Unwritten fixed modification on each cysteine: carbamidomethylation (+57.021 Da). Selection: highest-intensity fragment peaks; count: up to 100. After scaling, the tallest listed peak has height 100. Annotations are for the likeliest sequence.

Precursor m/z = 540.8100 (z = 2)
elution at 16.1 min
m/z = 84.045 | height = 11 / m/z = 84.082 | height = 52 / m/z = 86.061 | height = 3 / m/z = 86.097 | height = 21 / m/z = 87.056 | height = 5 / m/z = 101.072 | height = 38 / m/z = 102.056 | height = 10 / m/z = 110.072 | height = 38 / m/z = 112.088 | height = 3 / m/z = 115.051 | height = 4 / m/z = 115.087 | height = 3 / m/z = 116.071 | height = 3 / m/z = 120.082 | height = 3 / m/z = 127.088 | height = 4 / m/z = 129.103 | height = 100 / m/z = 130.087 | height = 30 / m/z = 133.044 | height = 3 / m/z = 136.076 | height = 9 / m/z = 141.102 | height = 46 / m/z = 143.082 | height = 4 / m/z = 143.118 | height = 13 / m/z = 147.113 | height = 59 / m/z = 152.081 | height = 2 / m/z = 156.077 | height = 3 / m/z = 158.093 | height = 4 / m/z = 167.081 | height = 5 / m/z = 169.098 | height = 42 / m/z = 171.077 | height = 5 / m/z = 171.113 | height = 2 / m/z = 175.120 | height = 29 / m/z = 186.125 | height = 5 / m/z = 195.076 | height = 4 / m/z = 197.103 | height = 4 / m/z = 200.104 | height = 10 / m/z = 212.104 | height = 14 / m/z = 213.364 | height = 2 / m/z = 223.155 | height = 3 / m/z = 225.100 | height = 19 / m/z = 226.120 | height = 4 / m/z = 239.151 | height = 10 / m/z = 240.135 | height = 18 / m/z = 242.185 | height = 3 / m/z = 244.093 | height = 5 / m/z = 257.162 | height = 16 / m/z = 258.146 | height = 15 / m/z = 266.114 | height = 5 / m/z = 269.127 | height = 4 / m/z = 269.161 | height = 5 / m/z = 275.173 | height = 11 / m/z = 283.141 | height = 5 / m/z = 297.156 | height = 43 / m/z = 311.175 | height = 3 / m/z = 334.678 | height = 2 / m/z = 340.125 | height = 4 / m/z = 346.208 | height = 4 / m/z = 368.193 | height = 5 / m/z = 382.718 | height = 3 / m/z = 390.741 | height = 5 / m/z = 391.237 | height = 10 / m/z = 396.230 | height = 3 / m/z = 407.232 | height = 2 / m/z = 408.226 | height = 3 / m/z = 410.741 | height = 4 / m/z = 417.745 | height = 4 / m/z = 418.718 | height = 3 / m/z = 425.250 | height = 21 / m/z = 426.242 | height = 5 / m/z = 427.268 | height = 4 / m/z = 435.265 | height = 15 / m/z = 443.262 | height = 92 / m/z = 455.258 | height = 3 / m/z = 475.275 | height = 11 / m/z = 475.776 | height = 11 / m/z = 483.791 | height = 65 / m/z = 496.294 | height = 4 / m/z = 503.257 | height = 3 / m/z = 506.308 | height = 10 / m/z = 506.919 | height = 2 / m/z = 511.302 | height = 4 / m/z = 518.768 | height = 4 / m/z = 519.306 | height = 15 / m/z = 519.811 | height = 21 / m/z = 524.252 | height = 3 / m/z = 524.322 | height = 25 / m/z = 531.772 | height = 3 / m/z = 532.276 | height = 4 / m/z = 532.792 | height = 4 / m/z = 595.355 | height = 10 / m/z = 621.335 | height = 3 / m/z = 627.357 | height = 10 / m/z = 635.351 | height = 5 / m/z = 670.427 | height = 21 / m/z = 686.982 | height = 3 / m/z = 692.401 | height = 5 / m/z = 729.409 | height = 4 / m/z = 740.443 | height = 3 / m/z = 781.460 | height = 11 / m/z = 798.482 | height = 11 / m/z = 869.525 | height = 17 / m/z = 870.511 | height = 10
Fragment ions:
* 147.113 = y1
* 275.173 = y2
* 346.208 = y3
* 443.262 = y4
* 670.427 = y6
* 798.482 = y7
* 869.525 = y8
* 435.265 = y8++
* 483.791 = y9++
* 115.051 = b1
* 212.104 = b2
* 283.141 = b3
* 129.103 = y1-H2O
* 130.087 = y1-NH3
* 257.162 = y2-H2O
* 258.146 = y2-NH3
* 425.250 = y4-H2O
* 781.460 = y7-NH3
* 391.237 = y7-NH3++
* 475.275 = y9-NH3++
* 621.335 = b6-NH3
* 311.175 = b6-NH3++
* 87.056 = a1
* 297.156 = internal PAQ
* 427.268 = internal AQKV
* 524.322 = internal PAQKV
* 84.045 = Q-NH3 immonium
* 84.082 = K-NH3 immonium
* 101.072 = Q immonium
* 475.776 = y9-NH3++ isotope
Leading candidate: (carb)-APAQKVPAQK
Match confidence: 99%
Lower-ranked matches: none
Modifications: carbamylation on the N-terminus; Chemical formula: C47H81N15O14; Calculated monoisotopic mass: 1079.6087 Da; Mass error: -3.0 ppm; Bonds covered: 8 of 9; From protein: Large ribosomal subunit protein eL14 (RPL14, P50914); Position in protein: 173-182; Taxon: Homo sapiens

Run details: The origin of the sample is Homo sapiens. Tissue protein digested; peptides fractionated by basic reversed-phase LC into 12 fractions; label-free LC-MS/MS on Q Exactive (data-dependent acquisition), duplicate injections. Protease for the digest: trypsin. Frag. method: HCD.